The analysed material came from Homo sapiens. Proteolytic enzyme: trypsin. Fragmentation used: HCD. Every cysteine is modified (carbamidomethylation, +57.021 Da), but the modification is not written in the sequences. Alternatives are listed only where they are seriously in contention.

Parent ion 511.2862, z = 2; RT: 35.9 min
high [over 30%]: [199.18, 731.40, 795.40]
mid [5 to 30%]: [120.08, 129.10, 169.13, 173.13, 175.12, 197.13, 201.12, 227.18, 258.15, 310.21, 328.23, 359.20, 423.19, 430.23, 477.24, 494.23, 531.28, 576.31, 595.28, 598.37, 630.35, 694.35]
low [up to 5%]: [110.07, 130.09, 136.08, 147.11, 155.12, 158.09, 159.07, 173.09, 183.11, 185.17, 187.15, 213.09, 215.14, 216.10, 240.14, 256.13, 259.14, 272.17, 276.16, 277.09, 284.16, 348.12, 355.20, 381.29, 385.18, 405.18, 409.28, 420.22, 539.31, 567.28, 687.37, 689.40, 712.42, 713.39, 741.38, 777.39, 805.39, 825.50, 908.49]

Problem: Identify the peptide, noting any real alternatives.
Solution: LITVTAM(ox)EK (prob. 99%)

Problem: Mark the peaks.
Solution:
- 129.10: y1-H2O
- 130.09: y1-NH3
- 147.11: y1
- 173.09: internal-TA
- 173.13: internal-TV-CO
- 183.11: internal-TV-H2O
- 187.15: internal-IT-CO
- 197.13: internal-IT-H2O
- 199.18: a2
- 201.12: internal-TV
- 215.14: internal-IT
- 227.18: b2
- 258.15: y2-H2O
- 276.16: y2
- 277.09: internal-M(ox)E
- 310.21: b3-H2O
- 328.23: b3
- 348.12: internal-AM(ox)E
- 359.20: y3-CH4SO
- 405.18: y3-H2O
- 409.28: b4-H2O
- 423.19: y3
- 430.23: y4-CH4SO
- 494.23: y4
- 531.28: y5-CH4SO
- 595.28: y5
- 630.35: y6-CH4SO
- 694.35: y6
- 731.40: y7-CH4SO
- 777.39: y7-H2O
- 795.40: y7
- 908.49: y8

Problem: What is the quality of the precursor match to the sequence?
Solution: Expected m/z 511.2835; deviation +5.2 ppm.